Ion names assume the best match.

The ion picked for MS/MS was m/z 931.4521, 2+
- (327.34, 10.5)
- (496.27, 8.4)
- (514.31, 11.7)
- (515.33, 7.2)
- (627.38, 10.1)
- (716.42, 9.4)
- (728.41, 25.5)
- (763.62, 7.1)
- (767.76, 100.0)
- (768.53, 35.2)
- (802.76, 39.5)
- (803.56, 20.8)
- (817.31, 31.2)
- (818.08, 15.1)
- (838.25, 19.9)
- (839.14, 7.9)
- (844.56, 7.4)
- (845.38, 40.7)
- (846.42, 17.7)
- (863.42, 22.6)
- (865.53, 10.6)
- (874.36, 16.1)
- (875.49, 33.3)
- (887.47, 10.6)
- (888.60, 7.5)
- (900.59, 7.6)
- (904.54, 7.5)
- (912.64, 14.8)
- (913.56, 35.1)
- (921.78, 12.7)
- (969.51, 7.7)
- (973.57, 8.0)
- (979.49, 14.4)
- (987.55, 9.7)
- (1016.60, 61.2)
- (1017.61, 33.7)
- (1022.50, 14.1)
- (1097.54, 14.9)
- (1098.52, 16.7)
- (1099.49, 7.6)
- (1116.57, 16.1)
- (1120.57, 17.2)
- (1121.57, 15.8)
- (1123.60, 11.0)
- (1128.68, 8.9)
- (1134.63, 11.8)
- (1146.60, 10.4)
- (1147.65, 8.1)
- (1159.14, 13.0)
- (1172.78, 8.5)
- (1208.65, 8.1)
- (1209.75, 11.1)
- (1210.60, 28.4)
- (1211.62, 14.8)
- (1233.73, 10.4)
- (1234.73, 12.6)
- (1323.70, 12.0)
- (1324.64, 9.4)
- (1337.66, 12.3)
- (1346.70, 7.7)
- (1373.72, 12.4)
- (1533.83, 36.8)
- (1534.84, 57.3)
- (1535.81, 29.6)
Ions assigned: 728.41 (y7), 875.49 (y8), 969.51 (b8-H2O), 987.55 (b8), 1022.50 (y9), 1116.57 (b9-H2O), 1123.60 (y10), 1134.63 (b9), 1210.60 (y11), 1211.62 (y11 iso1), 1373.72 (y12)
Possible peptides: {"FLEVYSTFFPTGNPDK": "90%"}
PTMs: none
Molecular formula: C89H124N18O26
Error: -2.0 ppm
Observed mass: 1860.890 Da

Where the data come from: Organism(s): Magallana gigas. Experimental condition: material: gill mitochondria; extract: phosphoprotein-enriched mitochondrial proteins. For digestion, trypsin was used. Fragment tolerance: 0.5 m/z.